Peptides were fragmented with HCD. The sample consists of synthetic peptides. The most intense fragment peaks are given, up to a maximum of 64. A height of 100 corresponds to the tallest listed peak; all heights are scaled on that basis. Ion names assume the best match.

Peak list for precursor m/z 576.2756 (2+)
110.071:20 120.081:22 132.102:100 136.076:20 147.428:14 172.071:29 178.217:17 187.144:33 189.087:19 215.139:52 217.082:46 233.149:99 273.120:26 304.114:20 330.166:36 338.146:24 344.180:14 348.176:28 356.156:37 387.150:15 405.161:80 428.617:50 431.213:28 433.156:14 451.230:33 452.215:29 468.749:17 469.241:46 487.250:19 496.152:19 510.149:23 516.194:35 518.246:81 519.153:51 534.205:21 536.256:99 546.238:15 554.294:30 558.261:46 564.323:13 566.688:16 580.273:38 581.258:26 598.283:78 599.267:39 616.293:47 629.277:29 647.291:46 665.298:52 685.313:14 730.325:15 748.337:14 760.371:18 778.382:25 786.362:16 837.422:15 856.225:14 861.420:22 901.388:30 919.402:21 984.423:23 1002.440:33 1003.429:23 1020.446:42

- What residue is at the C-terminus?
  L/I, leucine or isoleucine.

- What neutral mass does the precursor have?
  The calculation (m/z − 1.00728) × 2 returns 1150.537 Da.

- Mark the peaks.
  132.102 = y1, 233.149 = y2, 536.256 = y5, 518.246 = y5-H2O, 405.161 = int STDT, 598.283 = b6-H2O, 665.298 = y6, 215.139 = y2-H2O, 616.293 = b6, 469.241 = b5-H2O, 217.082 = int ES, 647.291 = y6-H2O, 1020.446 = b10, 599.267 = b6-NH3, 356.156 = b4-H2O, 330.166 = y3-H2O, 1002.440 = b10-H2O, 901.388 = b9-H2O, 172.071 = b2, 431.213 = y4-H2O, 348.176 = y3, 273.120 = b3, 778.382 = y7, 1003.429 = b10-NH3, 861.420 = y8-H2O, 919.402 = b9, 304.114 = int STD, 487.250 = b5, 189.087 = int ST, 760.371 = y7-H2O, 786.362 = b8-H2O, 433.156 = int ESTD, 685.313 = b7-H2O, 344.180 = int TLE

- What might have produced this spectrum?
  GNTTLESTDTL - 0.99

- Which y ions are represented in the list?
  y1, y2, y3, y5, y6 and y7.